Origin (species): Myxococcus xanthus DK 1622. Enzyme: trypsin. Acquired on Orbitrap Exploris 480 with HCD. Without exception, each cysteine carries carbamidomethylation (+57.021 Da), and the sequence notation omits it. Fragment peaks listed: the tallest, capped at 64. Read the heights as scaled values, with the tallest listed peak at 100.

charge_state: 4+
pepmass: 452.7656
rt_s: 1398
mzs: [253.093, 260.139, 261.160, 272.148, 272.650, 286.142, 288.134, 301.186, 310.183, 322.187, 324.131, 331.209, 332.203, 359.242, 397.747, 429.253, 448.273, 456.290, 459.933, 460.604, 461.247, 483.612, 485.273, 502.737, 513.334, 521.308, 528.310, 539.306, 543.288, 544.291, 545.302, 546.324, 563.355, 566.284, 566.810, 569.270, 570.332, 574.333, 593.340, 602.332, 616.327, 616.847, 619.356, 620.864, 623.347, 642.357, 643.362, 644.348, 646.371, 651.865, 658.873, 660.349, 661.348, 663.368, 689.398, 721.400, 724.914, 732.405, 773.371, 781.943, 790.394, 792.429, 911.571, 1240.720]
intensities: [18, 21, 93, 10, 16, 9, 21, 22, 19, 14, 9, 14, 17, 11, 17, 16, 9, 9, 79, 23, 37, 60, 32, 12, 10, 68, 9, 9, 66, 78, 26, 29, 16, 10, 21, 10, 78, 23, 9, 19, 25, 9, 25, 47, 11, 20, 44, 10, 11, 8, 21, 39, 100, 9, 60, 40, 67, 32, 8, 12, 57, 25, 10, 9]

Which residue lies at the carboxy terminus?
Lysine, written K.

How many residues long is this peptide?
It has 16 residues.

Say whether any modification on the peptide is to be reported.
Negative.

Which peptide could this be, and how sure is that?
VFLAHDTLLERPVAVK (99%)

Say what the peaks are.
y5 513.334
y8 911.571
y8(2+) 456.290
y10(2+) 563.355
y11 1240.720
y11(2+) 620.864
y12(2+) 689.398
y12(3+) 459.933
y13(2+) 724.914
y13(3+) 483.612
y14(3+) 521.308
y15(3+) 570.332
b14(2+) 781.943
internal-LAH 322.187
internal-AHD 324.131

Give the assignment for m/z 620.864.
It is y11(2+) at m/z 620.864: the last 11 residues (DTLLERPVAVK), charge 2+.

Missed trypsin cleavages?
Zero missed sites.

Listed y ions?
y5, y8, y10, y11, y12, y13, y14 and y15.

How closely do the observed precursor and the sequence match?
Taking 452.7662 as the calculated m/z, the error equals -1.3 ppm.